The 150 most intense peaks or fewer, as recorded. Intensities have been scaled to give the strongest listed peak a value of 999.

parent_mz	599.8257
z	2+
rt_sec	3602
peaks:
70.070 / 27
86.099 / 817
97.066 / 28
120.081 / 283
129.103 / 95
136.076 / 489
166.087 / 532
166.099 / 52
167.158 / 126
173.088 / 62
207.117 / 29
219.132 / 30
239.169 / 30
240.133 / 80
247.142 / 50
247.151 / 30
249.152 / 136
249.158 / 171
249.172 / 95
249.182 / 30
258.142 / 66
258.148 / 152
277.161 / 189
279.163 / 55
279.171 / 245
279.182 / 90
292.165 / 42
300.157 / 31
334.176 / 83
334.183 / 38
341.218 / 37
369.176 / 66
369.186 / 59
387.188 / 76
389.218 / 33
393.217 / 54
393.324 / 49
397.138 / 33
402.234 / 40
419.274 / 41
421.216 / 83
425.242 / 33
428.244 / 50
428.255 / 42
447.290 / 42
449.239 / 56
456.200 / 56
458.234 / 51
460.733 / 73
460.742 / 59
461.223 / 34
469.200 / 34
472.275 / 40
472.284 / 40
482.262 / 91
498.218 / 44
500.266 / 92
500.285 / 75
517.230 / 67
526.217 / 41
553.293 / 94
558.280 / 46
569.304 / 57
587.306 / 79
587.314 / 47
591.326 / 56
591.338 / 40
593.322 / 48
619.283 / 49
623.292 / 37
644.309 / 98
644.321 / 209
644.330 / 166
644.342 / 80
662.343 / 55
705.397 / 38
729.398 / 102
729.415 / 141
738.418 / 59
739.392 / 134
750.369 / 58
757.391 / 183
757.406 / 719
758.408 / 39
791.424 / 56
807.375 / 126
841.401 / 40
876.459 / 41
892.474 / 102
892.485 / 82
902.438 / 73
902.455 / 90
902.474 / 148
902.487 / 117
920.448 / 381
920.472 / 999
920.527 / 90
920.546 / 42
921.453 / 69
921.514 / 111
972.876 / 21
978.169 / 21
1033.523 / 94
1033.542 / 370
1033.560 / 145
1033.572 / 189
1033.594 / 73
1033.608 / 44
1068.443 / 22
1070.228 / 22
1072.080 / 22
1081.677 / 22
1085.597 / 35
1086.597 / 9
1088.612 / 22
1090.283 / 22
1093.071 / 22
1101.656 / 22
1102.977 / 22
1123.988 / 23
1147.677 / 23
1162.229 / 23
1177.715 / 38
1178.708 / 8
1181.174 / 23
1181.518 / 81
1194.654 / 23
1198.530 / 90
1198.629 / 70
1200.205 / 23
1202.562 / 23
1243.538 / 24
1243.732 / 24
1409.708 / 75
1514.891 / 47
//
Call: KESELGIYLF (0.98)
PTMs: none
Elemental formula: C57H87N11O17
Calculated mass: 1197.6281 Da
Intensity explained: 42%
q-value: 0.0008
Protein: G-protein coupled receptor 65 (GPR65, Q8IYL9)
Organism: Homo sapiens
Order taken from the database: K1-E2, S3-L5
Assigned peaks: immonium L/I = 86.099, immonium F = 120.081, immonium Y = 136.076, y1 = 166.087, b2-H2O = 240.133, b2 = 258.142, y2 = 279.171, ELG internal = 300.157, GIY internal = 334.176, SELG internal = 387.188, b8 2+ = 460.742, b5 = 587.306, b6 = 644.321, a7 = 729.415, b7-H2O = 739.392, b7 = 757.406, b7 M+1 = 758.408, a8 = 892.485, b8-H2O = 902.455, b8 = 920.472, b9 = 1033.560

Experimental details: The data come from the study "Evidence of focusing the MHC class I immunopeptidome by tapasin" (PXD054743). In terms of species, the sample is from Homo sapiens. The peptides were analyzed without enzymatic digestion. Instrument | TripleTOF 5600.